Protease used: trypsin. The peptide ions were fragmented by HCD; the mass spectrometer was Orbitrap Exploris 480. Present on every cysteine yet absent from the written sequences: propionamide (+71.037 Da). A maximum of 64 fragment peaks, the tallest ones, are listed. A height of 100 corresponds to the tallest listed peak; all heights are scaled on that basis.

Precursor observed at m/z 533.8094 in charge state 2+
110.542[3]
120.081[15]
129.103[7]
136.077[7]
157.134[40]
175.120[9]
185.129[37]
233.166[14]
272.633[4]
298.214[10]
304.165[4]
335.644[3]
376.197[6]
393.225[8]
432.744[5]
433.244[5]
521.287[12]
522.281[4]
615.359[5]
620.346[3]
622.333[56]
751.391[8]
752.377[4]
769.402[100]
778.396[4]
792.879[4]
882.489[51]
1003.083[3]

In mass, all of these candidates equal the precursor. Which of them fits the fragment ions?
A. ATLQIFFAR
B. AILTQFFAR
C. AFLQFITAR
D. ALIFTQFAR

It's D: ALIFTQFAR. b and y ions with a match: 2 for A, 6 for B, 1 for C and 8 for D.

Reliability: 99%
Peak assignments:
* 175.120 = y1
* 393.225 = y3
* 521.287 = y4
* 622.333 = y5
* 769.402 = y6
* 882.489 = y7
* 185.129 = b2
* 298.214 = b3
* 376.197 = y3-NH3
* 751.391 = y6-H2O
* 752.377 = y6-NH3
* 432.744 = y7-H2O²⁺
* 157.134 = a2
* 120.081 = F immonium
* 433.244 = y7-H2O²⁺+i